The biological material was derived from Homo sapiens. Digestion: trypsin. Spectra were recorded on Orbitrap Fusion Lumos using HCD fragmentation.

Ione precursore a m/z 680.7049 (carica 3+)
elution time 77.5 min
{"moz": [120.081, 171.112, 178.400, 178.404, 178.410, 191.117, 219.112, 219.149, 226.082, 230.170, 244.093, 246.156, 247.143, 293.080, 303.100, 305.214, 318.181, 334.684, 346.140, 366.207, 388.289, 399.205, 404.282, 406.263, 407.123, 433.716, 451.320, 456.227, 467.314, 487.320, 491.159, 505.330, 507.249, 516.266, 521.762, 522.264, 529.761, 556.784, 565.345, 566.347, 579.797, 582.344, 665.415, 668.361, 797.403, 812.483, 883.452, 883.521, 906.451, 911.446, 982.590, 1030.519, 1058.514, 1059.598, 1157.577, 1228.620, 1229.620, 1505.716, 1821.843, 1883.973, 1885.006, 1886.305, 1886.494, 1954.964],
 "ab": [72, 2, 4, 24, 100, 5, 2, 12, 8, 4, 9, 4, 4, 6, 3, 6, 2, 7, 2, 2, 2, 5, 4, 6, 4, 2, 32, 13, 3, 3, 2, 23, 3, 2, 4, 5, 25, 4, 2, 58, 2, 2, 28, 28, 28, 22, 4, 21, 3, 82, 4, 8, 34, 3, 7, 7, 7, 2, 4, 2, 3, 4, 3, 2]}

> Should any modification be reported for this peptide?
Yes; a TMTpro tag on the N-terminus, dioxidation on M3 and a TMTpro tag on K12.

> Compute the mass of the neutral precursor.
M = (m/z − 1.00728) × 3 = 2039.093 Da.

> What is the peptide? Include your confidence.
(tmtpro)-TVM(diox)ENFVAFVDK(tmtpro) [90%]

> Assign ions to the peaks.
911.446: b5; 120.081: Imm-F; 566.347: y2; 1058.514: b6; 451.320: y1; 797.403: b4; 665.415: y3; 668.361: b3; 505.330: b2; 812.483: y4; 883.521: y5; 219.149: int(FV-CO); 244.093: int(EN); 226.082: int(EN-H2O); 1030.519: a6; 1229.620: b8 13C; 1228.620: b8; 1157.577: b7; 406.263: b1; 305.214: tag ion; 293.080: int(M(diox)E); 191.117: int(AF-CO); 247.143: int(FV); 407.123: int(M(diox)EN); 883.452: a5; 982.590: y6; 487.320: b2-H2O; 219.112: int(AF); 318.181: int(FVA); 171.112: int(VA)

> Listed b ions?
b1, b2, b3, b4, b5, b6, b7 and b8.